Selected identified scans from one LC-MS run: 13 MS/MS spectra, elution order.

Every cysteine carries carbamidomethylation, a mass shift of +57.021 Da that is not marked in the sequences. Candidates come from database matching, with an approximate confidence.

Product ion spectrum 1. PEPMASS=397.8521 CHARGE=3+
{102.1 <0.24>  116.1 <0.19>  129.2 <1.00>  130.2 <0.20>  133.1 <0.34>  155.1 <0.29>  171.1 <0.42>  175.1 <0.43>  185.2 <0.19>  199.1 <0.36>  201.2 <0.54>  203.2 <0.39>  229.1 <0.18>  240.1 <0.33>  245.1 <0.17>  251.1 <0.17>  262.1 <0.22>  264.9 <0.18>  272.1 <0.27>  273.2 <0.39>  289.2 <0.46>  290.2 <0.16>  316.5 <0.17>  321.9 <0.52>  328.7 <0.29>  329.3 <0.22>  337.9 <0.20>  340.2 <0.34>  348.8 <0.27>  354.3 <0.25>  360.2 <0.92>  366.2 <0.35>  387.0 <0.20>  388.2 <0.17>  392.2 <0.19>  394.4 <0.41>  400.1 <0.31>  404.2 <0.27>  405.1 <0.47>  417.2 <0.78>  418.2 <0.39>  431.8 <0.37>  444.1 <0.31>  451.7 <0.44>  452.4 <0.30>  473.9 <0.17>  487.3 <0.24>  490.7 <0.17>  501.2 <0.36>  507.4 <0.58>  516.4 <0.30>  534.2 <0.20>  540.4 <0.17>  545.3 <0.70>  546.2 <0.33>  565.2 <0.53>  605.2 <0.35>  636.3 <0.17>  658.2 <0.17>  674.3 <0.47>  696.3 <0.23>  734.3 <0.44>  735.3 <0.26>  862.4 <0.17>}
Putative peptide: CEDLEKQNR [99%]
Ions assigned: 417.2: y3, 545.3: y4, 405.1: b3, 674.3: y5, 289.2: y2, 451.7: y7++, 175.1: y1, 394.4: y6++, 273.2: y4++, 133.1: a1, 546.2: y4 13C, 516.4: y8++, 452.4: b7++, 272.1: b2-H2O or y2-NH3, 262.1: a2, 337.9: y5++, 392.2: prec-H2O+++

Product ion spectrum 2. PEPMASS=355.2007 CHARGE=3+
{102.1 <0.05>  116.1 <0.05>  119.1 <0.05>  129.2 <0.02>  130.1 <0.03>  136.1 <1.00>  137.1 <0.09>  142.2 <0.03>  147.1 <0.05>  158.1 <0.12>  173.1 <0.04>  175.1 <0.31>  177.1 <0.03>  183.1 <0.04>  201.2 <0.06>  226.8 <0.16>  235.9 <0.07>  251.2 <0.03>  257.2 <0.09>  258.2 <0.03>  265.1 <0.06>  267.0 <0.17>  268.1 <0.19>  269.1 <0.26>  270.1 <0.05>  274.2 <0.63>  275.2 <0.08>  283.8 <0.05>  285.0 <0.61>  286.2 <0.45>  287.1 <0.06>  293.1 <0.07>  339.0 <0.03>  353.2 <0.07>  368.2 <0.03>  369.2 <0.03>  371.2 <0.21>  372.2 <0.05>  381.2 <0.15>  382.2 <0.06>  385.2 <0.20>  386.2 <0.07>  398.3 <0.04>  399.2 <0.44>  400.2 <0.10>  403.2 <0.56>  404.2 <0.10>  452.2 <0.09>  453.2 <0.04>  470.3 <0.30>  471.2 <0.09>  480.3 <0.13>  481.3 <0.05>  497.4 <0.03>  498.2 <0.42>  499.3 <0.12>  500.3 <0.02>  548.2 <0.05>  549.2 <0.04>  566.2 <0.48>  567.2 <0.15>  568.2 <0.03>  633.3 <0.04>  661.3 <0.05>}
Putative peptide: ERLVYEVR [99%]
Ions assigned: 136.1: Imm-Y, 274.2: y2, 403.2: y3, 566.2: y4, 399.2: b3, 498.2: b4, 175.1: y1, 269.1: b2-NH3, 371.2: a3, 385.2: y3-H2O, 268.1: b2-H2O, 567.2: y4 13C, 480.3: b4-H2O, 158.1: y1-NH3, 499.3: b4 13C, 404.2: y3 13C, 400.2: b3 13C, 257.2: y2-NH3, 661.3: b5, 283.8: y4++, 102.1: a1

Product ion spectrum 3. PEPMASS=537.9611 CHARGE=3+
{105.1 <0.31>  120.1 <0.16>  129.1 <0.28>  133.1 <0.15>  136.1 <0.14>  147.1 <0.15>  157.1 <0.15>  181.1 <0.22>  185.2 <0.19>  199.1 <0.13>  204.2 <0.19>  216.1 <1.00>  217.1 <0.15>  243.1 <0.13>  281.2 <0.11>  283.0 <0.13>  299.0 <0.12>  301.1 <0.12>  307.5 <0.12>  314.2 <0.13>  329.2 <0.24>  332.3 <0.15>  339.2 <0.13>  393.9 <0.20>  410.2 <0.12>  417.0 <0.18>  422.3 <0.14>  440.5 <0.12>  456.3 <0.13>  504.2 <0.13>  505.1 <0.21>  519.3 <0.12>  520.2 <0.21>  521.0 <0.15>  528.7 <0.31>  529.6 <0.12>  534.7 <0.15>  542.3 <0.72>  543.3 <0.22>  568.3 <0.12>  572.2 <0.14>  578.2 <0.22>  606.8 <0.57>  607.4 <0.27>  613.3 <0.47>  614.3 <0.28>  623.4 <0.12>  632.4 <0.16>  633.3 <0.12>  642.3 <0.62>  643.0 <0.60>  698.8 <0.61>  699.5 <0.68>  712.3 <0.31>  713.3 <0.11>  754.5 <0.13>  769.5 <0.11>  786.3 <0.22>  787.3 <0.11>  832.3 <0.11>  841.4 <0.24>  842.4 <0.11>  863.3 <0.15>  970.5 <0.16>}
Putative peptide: SQLAGGGAEEVAPLKGK [99%]
Ions assigned: 216.1: b2, 542.3: y5, 642.3: b8 or y14++, 698.8: y15++, 606.8: y13++, 613.3: y6, 712.3: y7, 129.1: y1-H2O, 329.2: b3, 841.4: y8, 543.3: y5 13C, 204.2: y2, 970.5: y9, 332.3: y3, 147.1: y1, 314.2: y3-H2O, 199.1: b2-NH3, 713.3: y7 13C, 842.4: y8 13C

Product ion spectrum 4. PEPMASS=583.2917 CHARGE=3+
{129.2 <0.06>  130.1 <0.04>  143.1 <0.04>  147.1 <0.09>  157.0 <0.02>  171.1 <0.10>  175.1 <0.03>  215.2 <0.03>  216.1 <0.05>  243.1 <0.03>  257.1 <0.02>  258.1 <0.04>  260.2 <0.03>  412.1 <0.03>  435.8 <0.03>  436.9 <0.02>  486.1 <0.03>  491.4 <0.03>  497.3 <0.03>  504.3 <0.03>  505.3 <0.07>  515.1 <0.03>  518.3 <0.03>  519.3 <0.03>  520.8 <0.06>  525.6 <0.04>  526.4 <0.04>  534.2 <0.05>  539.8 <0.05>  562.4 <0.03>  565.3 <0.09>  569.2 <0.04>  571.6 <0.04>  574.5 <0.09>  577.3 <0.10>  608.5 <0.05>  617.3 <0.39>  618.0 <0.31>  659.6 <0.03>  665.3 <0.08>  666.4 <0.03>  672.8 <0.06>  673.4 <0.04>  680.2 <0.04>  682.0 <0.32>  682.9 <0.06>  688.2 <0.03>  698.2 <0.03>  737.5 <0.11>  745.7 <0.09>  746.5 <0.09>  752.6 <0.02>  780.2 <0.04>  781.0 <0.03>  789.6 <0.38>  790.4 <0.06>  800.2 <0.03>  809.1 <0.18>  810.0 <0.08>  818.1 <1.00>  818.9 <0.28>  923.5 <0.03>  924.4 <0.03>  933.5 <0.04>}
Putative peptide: LGSQEPERADFGSNIK [99%]
Ions assigned: 818.1: y15++, 617.3: y11++, 789.6: y14++, 682.0: y12++, 809.1: y15-H2O++, 171.1: b2, 577.3: prec-H2O+++, 745.7: y13++, 147.1: y1, 665.3: y6, 258.1: b3, 143.1: a2, 666.4: y6 13C, 518.3: y5, 260.2: y2, 515.1: b5, 504.3: y9++

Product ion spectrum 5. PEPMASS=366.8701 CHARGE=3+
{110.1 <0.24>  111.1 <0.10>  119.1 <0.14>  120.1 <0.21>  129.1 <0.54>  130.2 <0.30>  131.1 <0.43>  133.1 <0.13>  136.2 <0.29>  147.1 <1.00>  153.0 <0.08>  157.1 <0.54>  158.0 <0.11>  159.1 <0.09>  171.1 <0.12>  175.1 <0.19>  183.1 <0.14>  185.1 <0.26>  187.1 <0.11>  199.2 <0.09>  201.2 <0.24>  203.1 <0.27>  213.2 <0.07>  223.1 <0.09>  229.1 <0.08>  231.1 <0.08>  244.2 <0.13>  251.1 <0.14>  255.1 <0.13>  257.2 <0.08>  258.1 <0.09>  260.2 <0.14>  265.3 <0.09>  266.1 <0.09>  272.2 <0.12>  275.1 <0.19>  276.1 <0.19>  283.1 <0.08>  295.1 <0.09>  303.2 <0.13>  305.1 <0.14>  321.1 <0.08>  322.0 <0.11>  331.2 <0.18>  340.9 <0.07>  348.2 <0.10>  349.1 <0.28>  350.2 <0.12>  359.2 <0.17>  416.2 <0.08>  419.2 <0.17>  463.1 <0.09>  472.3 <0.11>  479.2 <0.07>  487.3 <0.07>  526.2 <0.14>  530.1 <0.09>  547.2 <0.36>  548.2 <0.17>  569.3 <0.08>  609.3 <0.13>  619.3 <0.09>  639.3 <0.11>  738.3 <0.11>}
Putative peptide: TCDIHIVIK [99%]
Ions assigned: 147.1: y1, 129.1: y1-H2O, 131.1: y2++, 349.1: a3, 110.1: Imm-H, 419.2: y7++, 359.2: y3, 305.1: y5++ or b5-H2O++, 260.2: y2, 609.3: y5 or b5-H2O, 472.3: y4

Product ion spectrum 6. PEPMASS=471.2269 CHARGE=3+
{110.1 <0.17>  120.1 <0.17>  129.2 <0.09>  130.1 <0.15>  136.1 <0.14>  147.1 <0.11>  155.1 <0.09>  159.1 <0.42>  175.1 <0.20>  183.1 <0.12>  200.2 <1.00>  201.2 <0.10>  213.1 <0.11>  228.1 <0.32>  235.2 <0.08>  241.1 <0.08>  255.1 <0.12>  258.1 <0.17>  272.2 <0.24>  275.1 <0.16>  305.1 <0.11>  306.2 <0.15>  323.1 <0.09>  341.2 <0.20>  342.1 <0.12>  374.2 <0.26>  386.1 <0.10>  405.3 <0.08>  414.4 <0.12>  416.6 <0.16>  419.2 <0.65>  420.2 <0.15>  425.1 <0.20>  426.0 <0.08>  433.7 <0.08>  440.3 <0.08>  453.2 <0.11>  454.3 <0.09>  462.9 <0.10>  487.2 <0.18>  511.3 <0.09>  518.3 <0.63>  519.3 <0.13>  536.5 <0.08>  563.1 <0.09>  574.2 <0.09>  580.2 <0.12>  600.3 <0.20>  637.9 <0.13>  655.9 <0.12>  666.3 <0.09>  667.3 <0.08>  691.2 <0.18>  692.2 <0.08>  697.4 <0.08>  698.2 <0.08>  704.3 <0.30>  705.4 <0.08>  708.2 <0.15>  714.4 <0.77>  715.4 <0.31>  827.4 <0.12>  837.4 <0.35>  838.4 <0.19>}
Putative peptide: QGHPCQWVFPR [99%]
Ions assigned: 419.2: y3, 518.3: y4, 159.1: Imm-W, 704.3: y5, 272.2: y2, 175.1: y1, 110.1: Imm-H, 120.1: Imm-F, 306.2: b3-NH3, 708.2: b6, 519.3: y4 13C, 255.1: y2-NH3, 580.2: b5, 305.1: b3-H2O, 323.1: b3, 705.4: y5 13C, 536.5: y8-H2O++

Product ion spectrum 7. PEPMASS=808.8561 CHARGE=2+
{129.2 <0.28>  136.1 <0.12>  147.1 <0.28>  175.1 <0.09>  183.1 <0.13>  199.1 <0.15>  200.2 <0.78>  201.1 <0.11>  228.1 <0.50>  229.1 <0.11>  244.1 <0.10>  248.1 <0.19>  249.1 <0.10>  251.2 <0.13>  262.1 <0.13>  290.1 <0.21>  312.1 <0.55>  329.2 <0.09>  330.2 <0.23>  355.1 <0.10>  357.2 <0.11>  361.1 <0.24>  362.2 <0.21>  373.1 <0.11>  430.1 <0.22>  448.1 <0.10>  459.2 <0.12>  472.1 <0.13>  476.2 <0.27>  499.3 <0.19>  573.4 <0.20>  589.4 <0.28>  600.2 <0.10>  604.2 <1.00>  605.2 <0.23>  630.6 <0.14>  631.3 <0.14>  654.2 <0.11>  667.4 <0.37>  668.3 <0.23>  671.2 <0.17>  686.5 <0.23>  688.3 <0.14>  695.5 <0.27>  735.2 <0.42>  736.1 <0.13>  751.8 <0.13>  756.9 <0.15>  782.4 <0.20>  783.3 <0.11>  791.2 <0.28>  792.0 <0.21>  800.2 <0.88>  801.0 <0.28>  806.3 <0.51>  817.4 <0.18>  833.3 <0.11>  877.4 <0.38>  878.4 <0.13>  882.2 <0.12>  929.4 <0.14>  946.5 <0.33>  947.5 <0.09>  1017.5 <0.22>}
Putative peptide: DTLYSCAAMPSSASR [99%]
Ions assigned: 604.2: y6, 312.1: b3-H2O, 806.3: y8, 735.2: y7, 877.4: y9, 605.2: y6 13C, 330.2: b3, 199.1: b2-H2O, 878.4: y9 13C, 262.1: y2, 736.1: y7 13C, 882.2: b8, 136.1: Imm-Y, 244.1: y2-H2O, 175.1: y1

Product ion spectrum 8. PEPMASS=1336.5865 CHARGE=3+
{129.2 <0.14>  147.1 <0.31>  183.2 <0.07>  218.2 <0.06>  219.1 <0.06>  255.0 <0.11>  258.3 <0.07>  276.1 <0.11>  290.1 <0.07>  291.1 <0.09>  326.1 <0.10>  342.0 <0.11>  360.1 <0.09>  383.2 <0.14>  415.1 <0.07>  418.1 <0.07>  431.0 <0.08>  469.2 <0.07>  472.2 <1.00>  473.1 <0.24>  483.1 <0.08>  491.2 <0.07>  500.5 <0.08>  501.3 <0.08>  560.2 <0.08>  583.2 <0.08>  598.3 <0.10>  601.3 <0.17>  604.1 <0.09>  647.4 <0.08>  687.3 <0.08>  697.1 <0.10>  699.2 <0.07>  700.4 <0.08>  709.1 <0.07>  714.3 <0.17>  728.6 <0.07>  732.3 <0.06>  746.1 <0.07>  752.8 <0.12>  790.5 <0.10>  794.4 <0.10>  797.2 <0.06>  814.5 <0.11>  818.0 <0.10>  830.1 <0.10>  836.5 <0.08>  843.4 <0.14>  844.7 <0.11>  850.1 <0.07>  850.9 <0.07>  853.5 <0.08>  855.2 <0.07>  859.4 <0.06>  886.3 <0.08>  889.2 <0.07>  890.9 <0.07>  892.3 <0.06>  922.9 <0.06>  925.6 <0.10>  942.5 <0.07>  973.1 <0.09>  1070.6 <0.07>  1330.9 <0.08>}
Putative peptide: ETEVSKGSAESPDEGITTTEGEGECEQTPEELEPVEK [90%]
Ions assigned: 472.2: y4, 147.1: y1, 473.1: y4 13C, 601.3: y5, 843.4: y7, 752.8: b15++, 342.0: b3-H2O, 276.1: y2, 794.4: y13++, 360.1: b3, 1330.9: prec-H2O+++, 583.2: y5-H2O, 889.2: b9

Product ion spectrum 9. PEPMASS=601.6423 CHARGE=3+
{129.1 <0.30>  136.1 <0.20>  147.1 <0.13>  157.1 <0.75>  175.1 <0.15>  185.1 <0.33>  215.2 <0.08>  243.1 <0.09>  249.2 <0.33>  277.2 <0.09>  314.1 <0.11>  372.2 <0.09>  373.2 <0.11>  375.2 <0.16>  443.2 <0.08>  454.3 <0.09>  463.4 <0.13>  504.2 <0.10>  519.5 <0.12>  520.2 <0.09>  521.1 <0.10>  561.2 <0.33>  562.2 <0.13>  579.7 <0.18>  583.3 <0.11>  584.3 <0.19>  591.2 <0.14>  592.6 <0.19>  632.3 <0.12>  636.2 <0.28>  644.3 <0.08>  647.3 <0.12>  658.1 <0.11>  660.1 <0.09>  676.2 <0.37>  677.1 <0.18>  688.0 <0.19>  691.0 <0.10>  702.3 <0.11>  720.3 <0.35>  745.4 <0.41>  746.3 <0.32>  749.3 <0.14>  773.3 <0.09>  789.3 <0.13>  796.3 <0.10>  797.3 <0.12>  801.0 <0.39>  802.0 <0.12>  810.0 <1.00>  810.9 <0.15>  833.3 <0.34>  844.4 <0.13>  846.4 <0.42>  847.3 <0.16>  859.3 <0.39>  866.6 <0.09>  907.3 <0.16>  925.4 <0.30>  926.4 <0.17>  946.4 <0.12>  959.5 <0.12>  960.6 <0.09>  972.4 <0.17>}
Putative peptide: ALEDSEKALGLDGESIR [99%]
Ions assigned: 810.0: y15++, 157.1: a2 or y1-H2O, 846.4: y8, 745.4: y14++, 676.2: y6, 561.2: y5, 185.1: b2, 688.0: y13++, 677.1: y6 13C, 579.7: y11++, 847.3: y8 13C, 375.2: y3, 175.1: y1, 562.2: y5 13C, 844.4: b8, 789.3: y7, 959.5: y9, 314.1: b3, 504.2: y4, 773.3: b7, 866.6: y16++, 960.6: y9 13C, 644.3: y12++

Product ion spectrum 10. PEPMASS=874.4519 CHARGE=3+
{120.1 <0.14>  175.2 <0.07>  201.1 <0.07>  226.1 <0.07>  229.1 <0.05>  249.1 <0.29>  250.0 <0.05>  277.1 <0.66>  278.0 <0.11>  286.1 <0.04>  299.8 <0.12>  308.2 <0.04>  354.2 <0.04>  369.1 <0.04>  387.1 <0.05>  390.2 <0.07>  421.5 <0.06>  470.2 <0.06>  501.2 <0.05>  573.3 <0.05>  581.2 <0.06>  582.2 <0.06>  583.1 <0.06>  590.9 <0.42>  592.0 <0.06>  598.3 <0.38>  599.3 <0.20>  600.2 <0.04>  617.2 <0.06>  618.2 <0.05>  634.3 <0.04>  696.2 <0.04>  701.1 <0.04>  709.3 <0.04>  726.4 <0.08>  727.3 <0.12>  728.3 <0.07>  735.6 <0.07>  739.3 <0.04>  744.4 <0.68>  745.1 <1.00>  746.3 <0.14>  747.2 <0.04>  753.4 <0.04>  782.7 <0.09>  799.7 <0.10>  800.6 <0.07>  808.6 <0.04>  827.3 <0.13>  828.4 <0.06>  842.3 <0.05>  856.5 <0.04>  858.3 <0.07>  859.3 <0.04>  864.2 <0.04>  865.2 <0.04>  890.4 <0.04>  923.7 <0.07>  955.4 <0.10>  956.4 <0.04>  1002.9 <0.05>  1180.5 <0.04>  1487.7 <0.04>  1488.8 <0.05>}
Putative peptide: FELPMGTTEQPPLPQQTQPPTKR [99%]
Ions assigned: 744.4: y13++, 277.1: b2, 590.9: y10++, 598.3: y5, 249.1: a2, 599.3: y5 13C, 120.1: Imm-F, 827.3: y7, 299.8: y5++, 799.7: y14-H2O++ or y14-NH3++, 955.4: y8, 782.7: y21+++, 726.4: y6, 390.2: b3, 923.7: y16++, 175.2: y1, 828.4: y7 13C, 501.2: y4, 387.1: y3-NH3, 709.3: y6-NH3, 286.1: y2-NH3, 956.4: y8 13C, 1487.7: y13, 1180.5: y10, 808.6: y14++

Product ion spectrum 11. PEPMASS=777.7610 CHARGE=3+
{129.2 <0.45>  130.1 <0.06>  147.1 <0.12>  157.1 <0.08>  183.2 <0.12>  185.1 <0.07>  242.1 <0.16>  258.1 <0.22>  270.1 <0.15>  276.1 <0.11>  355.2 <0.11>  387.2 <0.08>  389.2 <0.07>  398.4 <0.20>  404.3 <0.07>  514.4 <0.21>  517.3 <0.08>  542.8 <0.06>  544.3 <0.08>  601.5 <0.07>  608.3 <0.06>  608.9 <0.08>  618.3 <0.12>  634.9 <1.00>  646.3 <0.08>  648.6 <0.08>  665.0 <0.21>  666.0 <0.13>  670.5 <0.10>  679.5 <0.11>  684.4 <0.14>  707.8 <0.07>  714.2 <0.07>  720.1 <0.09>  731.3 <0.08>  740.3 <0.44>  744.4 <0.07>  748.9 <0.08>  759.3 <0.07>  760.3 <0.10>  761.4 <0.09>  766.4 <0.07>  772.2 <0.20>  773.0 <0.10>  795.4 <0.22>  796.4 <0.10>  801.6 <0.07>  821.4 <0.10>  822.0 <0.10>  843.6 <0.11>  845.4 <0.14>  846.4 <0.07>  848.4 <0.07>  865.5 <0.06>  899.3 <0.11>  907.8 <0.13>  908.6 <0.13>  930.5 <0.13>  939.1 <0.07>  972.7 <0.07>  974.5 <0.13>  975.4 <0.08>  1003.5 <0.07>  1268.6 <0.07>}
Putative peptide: SSTLKEIEDLKLENLTLQEK [99%]
Ions assigned: 129.2: y1-H2O, 258.1: y2-H2O or b3-H2O, 665.0: y11++, 845.4: y7, 974.5: y8, 907.8: y15++ or b16++, 147.1: y1, 618.3: y5, 276.1: y2 or b3, 843.6: y14++, 679.5: b12++, 670.5: b12-H2O++, 720.1: y18+++, 975.4: y8 13C, 648.6: y16+++, 387.2: y3-NH3, 646.3: b6, 544.3: y9++, 157.1: b2-H2O, 731.3: y6, 748.9: y19+++, 759.3: b7, 846.4: y7 13C, 389.2: b4, 404.3: y3, 848.4: b15-H2O++, 1003.5: b9, 608.3: y10++

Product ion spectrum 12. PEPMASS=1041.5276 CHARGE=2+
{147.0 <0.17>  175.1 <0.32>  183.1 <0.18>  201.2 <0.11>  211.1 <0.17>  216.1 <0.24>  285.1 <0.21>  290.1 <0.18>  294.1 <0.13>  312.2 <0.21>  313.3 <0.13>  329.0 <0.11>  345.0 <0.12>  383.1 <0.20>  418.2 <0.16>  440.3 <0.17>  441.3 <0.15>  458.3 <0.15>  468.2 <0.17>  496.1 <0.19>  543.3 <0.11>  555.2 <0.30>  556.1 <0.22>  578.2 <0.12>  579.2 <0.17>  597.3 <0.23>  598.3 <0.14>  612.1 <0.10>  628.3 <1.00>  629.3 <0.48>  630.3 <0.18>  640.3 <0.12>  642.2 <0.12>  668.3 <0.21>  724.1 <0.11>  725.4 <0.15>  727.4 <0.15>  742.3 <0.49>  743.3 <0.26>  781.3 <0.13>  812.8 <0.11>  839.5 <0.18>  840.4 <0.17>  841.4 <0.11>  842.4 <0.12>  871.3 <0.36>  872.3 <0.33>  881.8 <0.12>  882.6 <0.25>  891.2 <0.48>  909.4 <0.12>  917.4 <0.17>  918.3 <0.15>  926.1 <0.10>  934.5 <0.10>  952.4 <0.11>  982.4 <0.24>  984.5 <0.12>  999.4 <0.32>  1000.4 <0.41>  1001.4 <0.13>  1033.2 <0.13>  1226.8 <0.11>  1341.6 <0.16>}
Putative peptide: QSSPLTQDIIQENPLQDR [99%]
Ions assigned: 628.3: y5, 742.3: y6 or b7, 629.3: y5 13C, 871.3: y7, 175.1: y1, 999.4: y8, 216.1: b2, 982.4: y8-NH3, 597.3: b6-NH3, 285.1: b3-H2O, 383.1: b4-NH3, 496.1: b5-NH3, 290.1: y2, 418.2: y3, 725.4: b7-NH3 or y6-NH3, 952.4: b9-H2O

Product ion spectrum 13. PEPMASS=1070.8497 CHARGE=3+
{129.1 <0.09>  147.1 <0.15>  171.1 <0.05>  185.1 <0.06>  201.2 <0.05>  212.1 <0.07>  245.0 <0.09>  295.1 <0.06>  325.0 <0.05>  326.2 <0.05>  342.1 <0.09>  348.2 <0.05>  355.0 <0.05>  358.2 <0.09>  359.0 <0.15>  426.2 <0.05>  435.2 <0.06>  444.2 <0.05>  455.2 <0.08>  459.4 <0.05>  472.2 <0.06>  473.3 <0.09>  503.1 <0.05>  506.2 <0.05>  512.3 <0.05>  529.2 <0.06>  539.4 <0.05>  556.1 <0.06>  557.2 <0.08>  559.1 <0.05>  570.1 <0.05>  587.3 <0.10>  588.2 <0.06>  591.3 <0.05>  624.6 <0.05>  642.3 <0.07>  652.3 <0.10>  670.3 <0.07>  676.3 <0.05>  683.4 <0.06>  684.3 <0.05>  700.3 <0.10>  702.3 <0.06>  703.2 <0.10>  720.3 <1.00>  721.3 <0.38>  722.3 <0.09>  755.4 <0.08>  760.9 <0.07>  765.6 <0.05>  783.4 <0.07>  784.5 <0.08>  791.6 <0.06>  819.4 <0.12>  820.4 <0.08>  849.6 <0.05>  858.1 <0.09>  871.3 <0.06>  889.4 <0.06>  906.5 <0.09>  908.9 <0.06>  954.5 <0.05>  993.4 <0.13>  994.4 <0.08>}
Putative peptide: NPM[Oxidation]LDLTSLEDKPLDEGYGISSVPSTSNSK [90%]
Ions assigned: 720.3: y7, 721.3: y7 13C, 147.1: y1, 359.0: b3, 993.4: y10, 819.4: y8, 703.2: y7-NH3, 700.3: b6, 587.3: b5, 906.5: y9, 342.1: b3-NH3, 129.1: y1-H2O, 820.4: y8 13C, 994.4: y10 13C, 455.2: b4-NH3, 212.1: b2, 472.2: b4, 435.2: y4, 889.4: y9-NH3, 348.2: y3

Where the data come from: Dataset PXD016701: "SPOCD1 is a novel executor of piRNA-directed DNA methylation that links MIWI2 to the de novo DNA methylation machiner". Sample from Mus musculus. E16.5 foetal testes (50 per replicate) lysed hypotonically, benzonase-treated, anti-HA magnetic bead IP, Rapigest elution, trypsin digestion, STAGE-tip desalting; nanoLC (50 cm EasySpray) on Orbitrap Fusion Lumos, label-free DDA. The sample: material: foetal testis; time: embryonic day 16.5; genotype: Spocd1 HA-tagged (Spocd1HA/+); treatment: benzonase; extract: anti-HA immunoprecipitation. Digested with trypsin. Spectra were recorded on Orbitrap Fusion Lumos using HCD fragmentation. Fragment tolerance: 0.5 m/z.